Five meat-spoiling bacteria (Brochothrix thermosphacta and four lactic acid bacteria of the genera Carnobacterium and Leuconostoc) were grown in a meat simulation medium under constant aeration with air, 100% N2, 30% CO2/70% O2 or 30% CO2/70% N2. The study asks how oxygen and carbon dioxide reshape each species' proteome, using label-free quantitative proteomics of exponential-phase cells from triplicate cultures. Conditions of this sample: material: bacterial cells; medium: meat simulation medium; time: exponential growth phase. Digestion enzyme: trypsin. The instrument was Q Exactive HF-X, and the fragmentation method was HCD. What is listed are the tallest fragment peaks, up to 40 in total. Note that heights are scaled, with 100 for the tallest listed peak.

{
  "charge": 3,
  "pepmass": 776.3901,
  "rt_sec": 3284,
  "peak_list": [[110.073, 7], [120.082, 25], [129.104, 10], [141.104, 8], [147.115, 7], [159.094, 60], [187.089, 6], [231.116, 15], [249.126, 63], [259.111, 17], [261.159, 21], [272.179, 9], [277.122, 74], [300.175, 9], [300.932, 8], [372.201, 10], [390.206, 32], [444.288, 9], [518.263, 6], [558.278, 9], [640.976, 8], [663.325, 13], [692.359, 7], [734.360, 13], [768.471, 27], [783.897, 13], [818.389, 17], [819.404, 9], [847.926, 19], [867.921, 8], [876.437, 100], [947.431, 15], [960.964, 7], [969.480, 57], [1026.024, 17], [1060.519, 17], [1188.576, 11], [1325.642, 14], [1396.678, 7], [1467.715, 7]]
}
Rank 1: EFLWGGAVAAHQLEGGWQEGGK, almost certain, 99%
Elemental formula: C106H151N29O31
Error: +15.2 ppm
Matched intensity: 87%
Backbone bonds with an ion: 16 of 21
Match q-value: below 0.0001
Precursor neutral mass: 2326.148 Da
Stretches of unproven order: E1-F2, G6-V8, G16-W17
Matched peaks: 110.073 = immonium H | 120.082 = immonium F | 129.104 = y1-H2O | 147.115 = y1 | 159.094 = immonium W | 187.089 = y4-NH3 2+ | 249.126 = a2 | 259.111 = b2-H2O | 261.159 = y3 | 272.179 = internal LW-CO | 277.122 = b2 | 300.175 = internal LW | 390.206 = b3 | 518.263 = y5 | 558.278 = b4-H2O | 663.325 = y12 2+ | 734.360 = y14 2+ | 783.897 = b15 2+ | 818.389 = y8 | 847.926 = y17 2+ | 867.921 = y18-NH3 2+ | 876.437 = y18 2+ | 947.431 = y9 | 960.964 = b18-NH3 2+ | 969.480 = b18 2+ | 1026.024 = y20 2+ | 1060.519 = y10 | 1188.576 = y11 | 1325.642 = y12 | 1396.678 = y13 | 1467.715 = y14